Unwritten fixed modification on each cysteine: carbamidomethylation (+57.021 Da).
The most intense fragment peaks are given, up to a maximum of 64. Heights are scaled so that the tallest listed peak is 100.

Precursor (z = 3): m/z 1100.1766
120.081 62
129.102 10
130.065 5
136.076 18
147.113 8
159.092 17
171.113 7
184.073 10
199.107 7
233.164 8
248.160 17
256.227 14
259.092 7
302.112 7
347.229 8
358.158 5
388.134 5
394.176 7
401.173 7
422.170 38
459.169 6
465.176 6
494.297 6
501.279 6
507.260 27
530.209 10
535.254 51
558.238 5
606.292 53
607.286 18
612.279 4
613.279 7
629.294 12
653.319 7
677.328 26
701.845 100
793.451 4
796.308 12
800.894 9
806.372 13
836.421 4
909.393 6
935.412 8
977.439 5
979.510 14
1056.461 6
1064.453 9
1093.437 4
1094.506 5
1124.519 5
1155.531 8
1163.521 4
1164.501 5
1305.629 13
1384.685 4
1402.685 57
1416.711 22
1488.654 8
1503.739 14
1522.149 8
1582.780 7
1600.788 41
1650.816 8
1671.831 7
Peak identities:
  147.11 y(1)
  248.16 y(2)
  347.23 y(3)
  494.30 y(4)
  793.45 y(7)
  979.51 y(9)
  1305.63 y(12)
  653.32 y(12)++
  1402.69 y(13)
  701.85 y(13)++
  1503.74 y(14)
  1600.79 y(15)
  800.89 y(15)++
  1671.83 y(16)
  836.42 y(16)++
  422.17 b(3)
  535.25 b(4)
  606.29 b(5)
  677.33 b(6)
  806.37 b(7)
  935.41 b(8)
  1064.45 b(9)
  1163.52 b(10)
  129.10 y(1)-H2O
  1384.69 y(13)-H2O
  1582.78 y(15)-H2O
  394.18 a(3)
  507.26 a(4)
  1094.51 precursor-NH3+++
  171.11 int PT-CO
  199.11 int PT
  259.09 int EE
  302.11 int WD
  358.16 int EEV
  388.13 int EEE
  459.17 int AEEE
  465.18 int WDY
  120.08 immonium F
  136.08 immonium Y
  159.09 immonium W
Best hit: (pyro)-QYFIAAEEEVWDYAPTPPNDGEADLFVTK, probability 99%
Modified residues: cyclisation to pyroglutamate on the N-terminus
Elemental formula: C153H212N32O50
Monoisotopic mass: 3297.5030 Da
Explained intensity: 78%
Bond coverage: 19 of 28
Protein match: Hephaestin (cp, A0A8C4EKL5)
Taxon: Dicentrarchus labrax

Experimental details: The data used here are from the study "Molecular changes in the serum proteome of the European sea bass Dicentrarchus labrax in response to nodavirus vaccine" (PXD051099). The sample originates from Dicentrarchus labrax. The sample: material: blood serum. The protease used was trypsin. Tandem mass spectra were obtained on Orbitrap Exploris 480.